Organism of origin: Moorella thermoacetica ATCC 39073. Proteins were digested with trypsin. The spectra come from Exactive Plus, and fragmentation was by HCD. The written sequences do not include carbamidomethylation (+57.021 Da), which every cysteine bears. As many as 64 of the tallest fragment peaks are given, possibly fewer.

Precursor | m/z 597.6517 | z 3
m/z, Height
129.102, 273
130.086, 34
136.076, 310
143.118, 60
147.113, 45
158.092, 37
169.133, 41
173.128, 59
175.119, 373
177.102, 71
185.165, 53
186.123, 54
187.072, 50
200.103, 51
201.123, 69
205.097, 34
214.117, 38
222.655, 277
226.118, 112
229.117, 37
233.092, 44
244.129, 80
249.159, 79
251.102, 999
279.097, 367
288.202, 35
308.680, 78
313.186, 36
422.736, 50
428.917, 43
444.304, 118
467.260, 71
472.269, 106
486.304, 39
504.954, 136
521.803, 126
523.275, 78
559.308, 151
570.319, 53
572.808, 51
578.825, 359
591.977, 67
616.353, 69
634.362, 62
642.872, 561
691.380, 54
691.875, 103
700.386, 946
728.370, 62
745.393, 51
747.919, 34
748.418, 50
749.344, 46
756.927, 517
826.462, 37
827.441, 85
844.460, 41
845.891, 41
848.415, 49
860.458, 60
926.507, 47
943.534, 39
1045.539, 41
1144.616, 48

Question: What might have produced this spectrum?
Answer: DYIDKNVVVEGDLRR [confident]

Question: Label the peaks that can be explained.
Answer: 136.076 [imm Y], 158.092 [y1-NH3], 175.119 [y1], 186.123 [int(NV-CO)], 187.072 [int(EG)], 201.123 [int(ID-CO)], 214.117 [int(NV)], 222.655 [y3(2+)], 229.117 [int(ID)], 244.129 [int(DK)], 251.102 [a2], 279.097 [b2], 308.680 [y5(2+)], 313.186 [int(NVV)], 422.736 [y7(2+)], 444.304 [y3], 467.260 [y12(3+)], 472.269 [y8(2+)], 504.954 [y13(3+)], 521.803 [y9(2+)], 559.308 [y14(3+)], 578.825 [y10(2+)], 591.977 [prec-NH3(3+)], 616.353 [y5], 634.362 [y11-NH3(2+)], 642.872 [y11(2+)], 691.380 [y12-H2O(2+)], 691.875 [y12-NH3(2+)], 700.386 [y12(2+)], 728.370 [y6-NH3], 745.393 [y6], 747.919 [y13-H2O(2+)], 748.418 [y13-NH3(2+)], 749.344 [b6], 756.927 [y13(2+)], 827.441 [y7-NH3], 844.460 [y7], 848.415 [b7], 926.507 [y8-NH3], 943.534 [y8]